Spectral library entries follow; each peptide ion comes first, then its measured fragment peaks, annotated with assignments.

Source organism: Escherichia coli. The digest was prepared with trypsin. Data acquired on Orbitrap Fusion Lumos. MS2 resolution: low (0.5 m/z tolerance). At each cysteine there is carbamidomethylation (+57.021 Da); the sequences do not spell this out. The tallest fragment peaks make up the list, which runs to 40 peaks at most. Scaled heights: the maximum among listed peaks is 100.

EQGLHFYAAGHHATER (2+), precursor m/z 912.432
- 175.11 | 41 y1
- 209.14 | 23
- 212.16 | 16
- 223.03 | 24
- 240.11 | 33 b2-18
- 241.04 | 20
- 257.13 | 40
- 285.18 | 26
- 297.10 | 45 b3-18
- 298.21 | 21
- 299.02 | 22
- 308.15 | 19
- 398.12 | 20
- 405.08 | 16 y3
- 419.11 | 16
- 430.13 | 19
- 520.13 | 23
- 529.13 | 17
- 537.07 | 15
- 547.23 | 35 b5-18
- 565.19 | 27 b5
- 613.17 | 20 y5
- 613.54 | 18
- 637.31 | 17
- 666.32 | 25
- 750.40 | 30 y6
- 807.22 | 24 y7
- 808.05 | 21
- 834.37 | 17
- 878.30 | 19 y8
- 949.43 | 64 y9
- 1112.52 | 100 y10
- 1113.23 | 19
- 1113.64 | 20
- 1259.58 | 79 y11
- 1260.56 | 54 y11 M+1
- 1396.58 | 62 y12
- 1397.69 | 36 y12 M+1
- 1552.12 | 17
- 1787.76 | 92
How sure: confident, 99%

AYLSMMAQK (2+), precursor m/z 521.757
- 104.00 | 10 immonium M
- 110.13 | 25
- 120.05 | 18
- 129.15 | 51 y1-18
- 130.07 | 23
- 136.06 | 100 immonium Y
- 143.04 | 18
- 147.10 | 20 y1
- 175.09 | 21
- 183.13 | 18
- 197.10 | 12
- 200.15 | 16
- 201.10 | 14
- 207.13 | 64 a2
- 208.04 | 13
- 215.17 | 11
- 222.00 | 65
- 235.17 | 29 b2
- 240.05 | 17
- 249.01 | 14
- 254.08 | 22
- 258.05 | 24
- 262.14 | 13
- 266.01 | 15
- 267.06 | 14
- 275.16 | 19 y2
- 283.08 | 11
- 284.10 | 11
- 288.06 | 13
- 301.05 | 15
- 304.12 | 12
- 332.10 | 12
- 346.23 | 16 y3
- 477.21 | 13 y4
- 503.16 | 18
- 600.35 | 11
- 657.36 | 29
- 695.12 | 16
- 695.44 | 12 y6
- 808.38 | 24 y7
How sure: confident, 99%

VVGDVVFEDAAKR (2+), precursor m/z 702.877
- 129.08 | 69
- 130.12 | 26
- 147.11 | 55
- 157.12 | 26 y1-18
- 165.10 | 18
- 169.11 | 37
- 171.15 | 58 a2
- 173.08 | 19
- 175.17 | 65 y1
- 183.13 | 17
- 187.19 | 22
- 199.16 | 37 b2
- 213.11 | 18
- 215.04 | 22
- 246.09 | 20
- 252.10 | 65
- 270.17 | 63
- 271.14 | 38
- 272.04 | 32
- 274.16 | 20
- 286.11 | 21 y2-17
- 343.19 | 26 a4
- 356.20 | 20 y3-18
- 361.16 | 28
- 362.13 | 20
- 371.12 | 30 b4
- 383.19 | 22
- 425.14 | 17
- 428.22 | 17 y4-17
- 445.17 | 33 y4
- 512.31 | 25
- 529.27 | 40
- 530.26 | 100
- 531.23 | 22
- 560.24 | 23 y5
- 643.23 | 24
- 836.32 | 39 y7
- 935.38 | 25 y8
- 1034.37 | 17 y9
- 1206.41 | 28 y11
How sure: confident, 99%

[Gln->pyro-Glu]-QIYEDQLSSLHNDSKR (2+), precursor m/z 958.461
- 175.13 | 81 y1
- 197.14 | 22 a2
- 200.17 | 34
- 214.20 | 18
- 216.13 | 17
- 227.12 | 23
- 244.10 | 32
- 252.15 | 25
- 265.16 | 23
- 293.05 | 70
- 294.12 | 22
- 326.19 | 21
- 341.17 | 18
- 355.16 | 21
- 373.17 | 29 y3-17
- 388.22 | 36 b3
- 390.22 | 100 y3
- 391.12 | 26 y3 M+1
- 408.10 | 56
- 409.17 | 20
- 425.17 | 41
- 505.29 | 22 y4
- 517.16 | 19 b4
- 602.20 | 23 y5-17
- 619.25 | 49 y5
- 620.26 | 25 y5 M+1
- 654.13 | 17
- 714.36 | 30
- 739.22 | 24
- 756.35 | 54 y6
- 757.36 | 21 y6 M+1
- 829.34 | 27
- 869.40 | 18 y7
- 895.38 | 21
- 956.40 | 34 y8
- 1026.44 | 22 y9-17
- 1043.48 | 66 y9
- 1044.44 | 41 y9 M+1
- 1156.51 | 29 y10
- 1157.64 | 17 y10 M+1
How sure: confident, 99%

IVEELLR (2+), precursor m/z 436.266
- 102.11 | 16
- 110.10 | 23
- 120.11 | 17
- 129.15 | 39
- 130.13 | 20
- 136.11 | 11
- 147.15 | 12
- 158.05 | 9 y1-17
- 175.10 | 49 y1
- 181.11 | 9
- 183.11 | 11
- 185.18 | 76 a2
- 186.17 | 12
- 199.16 | 11
- 201.21 | 9
- 209.15 | 8
- 211.12 | 14
- 213.17 | 18 b2
- 223.19 | 8
- 229.12 | 9
- 251.14 | 12
- 259.09 | 20
- 261.08 | 9
- 271.16 | 17 y2-17
- 288.14 | 12 y2
- 358.15 | 14
- 361.16 | 16
- 372.13 | 14
- 384.23 | 9 y3-17
- 401.29 | 22 y3
- 451.24 | 8
- 529.18 | 33
- 530.24 | 41 y4
- 531.25 | 10 y4 M+1
- 641.34 | 13 y5-18
- 642.24 | 10
- 659.29 | 100 y5
- 660.37 | 32 y5 M+1
- 758.45 | 50 y6
- 759.38 | 18 y6 M+1
How sure: confident, 99%

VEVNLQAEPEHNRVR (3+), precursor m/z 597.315
- 147.14 | 16
- 175.06 | 35 y1
- 183.16 | 16
- 200.09 | 25
- 201.13 | 100 a2
- 211.16 | 14 b2-18
- 214.13 | 31
- 229.15 | 99 b2
- 242.12 | 13
- 258.18 | 14
- 325.08 | 14
- 339.16 | 15
- 428.13 | 13
- 445.61 | 22
- 454.27 | 86 y7^2
- 454.78 | 42
- 533.18 | 23
- 554.30 | 24 y9^2
- 555.06 | 31
- 579.40 | 13
- 580.24 | 19
- 601.23 | 16
- 609.79 | 24 y10-17^2 or y10-18^2
- 618.25 | 25 y10^2
- 618.87 | 32
- 674.79 | 24 y11^2
- 675.32 | 20
- 675.89 | 14
- 681.39 | 27 y5
- 723.43 | 17
- 731.81 | 45 y12^2
- 732.28 | 36
- 781.34 | 35 y13^2
- 781.95 | 43
- 845.78 | 14 y14^2
- 862.40 | 14
- 890.42 | 62 y7-17
- 907.50 | 20 y7
- 1090.52 | 16 y9-17
- 1691.61 | 27
How sure: confident, 99%